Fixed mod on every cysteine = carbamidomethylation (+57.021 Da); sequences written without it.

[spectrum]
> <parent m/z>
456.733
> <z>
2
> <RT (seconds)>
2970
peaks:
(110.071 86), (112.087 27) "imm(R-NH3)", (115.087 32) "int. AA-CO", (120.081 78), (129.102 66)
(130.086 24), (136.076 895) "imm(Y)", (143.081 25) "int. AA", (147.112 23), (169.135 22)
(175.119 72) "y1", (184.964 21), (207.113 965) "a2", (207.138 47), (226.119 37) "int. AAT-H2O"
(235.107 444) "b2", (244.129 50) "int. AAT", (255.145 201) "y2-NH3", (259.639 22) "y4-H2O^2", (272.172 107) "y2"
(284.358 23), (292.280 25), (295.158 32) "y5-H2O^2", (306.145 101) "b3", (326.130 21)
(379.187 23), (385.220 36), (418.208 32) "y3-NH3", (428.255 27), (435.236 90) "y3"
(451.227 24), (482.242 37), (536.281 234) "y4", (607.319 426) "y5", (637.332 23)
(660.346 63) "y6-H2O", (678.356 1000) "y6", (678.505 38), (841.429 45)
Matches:
* AYAATYPR (almost certain, 99%)
Modifications: none
Elemental formula: C42H61N11O12
Calculated mass: 911.4501 Da
Explained intensity: 88%
Bonds covered: 6 of 7
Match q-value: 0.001
Order taken from the database: A1-Y2

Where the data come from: Protease for the digest: trypsin. The data were collected using HCD fragmentation.